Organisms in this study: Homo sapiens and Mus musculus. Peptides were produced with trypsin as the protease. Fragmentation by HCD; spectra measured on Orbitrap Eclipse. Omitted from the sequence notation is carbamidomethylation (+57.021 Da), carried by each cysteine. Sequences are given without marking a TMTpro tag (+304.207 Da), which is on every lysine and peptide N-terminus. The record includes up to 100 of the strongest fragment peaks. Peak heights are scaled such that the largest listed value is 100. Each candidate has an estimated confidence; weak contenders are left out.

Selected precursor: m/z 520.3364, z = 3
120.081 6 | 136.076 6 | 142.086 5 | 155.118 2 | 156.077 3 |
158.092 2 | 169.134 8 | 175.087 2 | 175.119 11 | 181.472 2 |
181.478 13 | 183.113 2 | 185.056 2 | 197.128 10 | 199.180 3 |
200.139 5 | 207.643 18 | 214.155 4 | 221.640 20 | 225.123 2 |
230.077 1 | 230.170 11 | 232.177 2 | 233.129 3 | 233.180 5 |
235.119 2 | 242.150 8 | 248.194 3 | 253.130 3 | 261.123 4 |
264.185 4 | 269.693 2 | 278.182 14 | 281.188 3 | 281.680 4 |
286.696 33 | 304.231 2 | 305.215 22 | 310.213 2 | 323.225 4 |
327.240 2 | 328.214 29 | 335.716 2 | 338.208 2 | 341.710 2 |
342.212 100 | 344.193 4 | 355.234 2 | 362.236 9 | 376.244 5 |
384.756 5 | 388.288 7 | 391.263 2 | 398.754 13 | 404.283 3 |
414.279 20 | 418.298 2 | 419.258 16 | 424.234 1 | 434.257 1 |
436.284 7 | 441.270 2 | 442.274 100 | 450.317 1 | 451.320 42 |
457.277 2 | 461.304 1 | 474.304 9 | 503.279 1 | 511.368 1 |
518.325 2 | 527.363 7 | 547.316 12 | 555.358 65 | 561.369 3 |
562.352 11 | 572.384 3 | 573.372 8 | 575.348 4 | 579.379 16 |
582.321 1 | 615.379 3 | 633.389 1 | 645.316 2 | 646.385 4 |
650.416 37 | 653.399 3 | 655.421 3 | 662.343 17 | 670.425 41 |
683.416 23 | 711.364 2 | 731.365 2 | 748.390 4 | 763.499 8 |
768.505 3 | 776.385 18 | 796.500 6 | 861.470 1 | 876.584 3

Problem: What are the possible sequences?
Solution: HLQLIAQK
Match confidence: almost certain, 99%
Close rivals: none in contention

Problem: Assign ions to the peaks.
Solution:
| m/z | ion |
|---|---|
| 214.155 | int. LQ-CO |
| 221.640 | b1^2+ |
| 242.150 | int. LQ |
| 278.182 | b2^2+ |
| 281.680 | y2-NH3^2+ |
| 305.215 | cleaved tag |
| 342.212 | b3^2+ |
| 355.234 | int. LQL |
| 398.754 | b4^2+ |
| 414.279 | a1 |
| 442.274 | b1 |
| 451.320 | y1 |
| 527.363 | a2 |
| 555.358 | b2 |
| 561.369 | y2-H2O |
| 562.352 | y2-NH3 |
| 579.379 | y2 |
| 633.389 | y3-NH3 |
| 650.416 | y3 |
| 655.421 | a3 |
| 683.416 | b3 |
| 763.499 | y4 |
| 768.505 | a4 |
| 796.500 | b4 |
| 876.584 | y5 |

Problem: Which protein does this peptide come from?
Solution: NACHT and WD repeat domain-containing protein 2 (NWD2, Q9ULI1, Homo sapiens), residues 736 to 743 (shared; other genes: 1).

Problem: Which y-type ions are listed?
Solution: y1, y2, y3, y4 and y5.

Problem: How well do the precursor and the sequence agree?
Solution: We calculate m/z 520.3357, so the error is +1.4 ppm.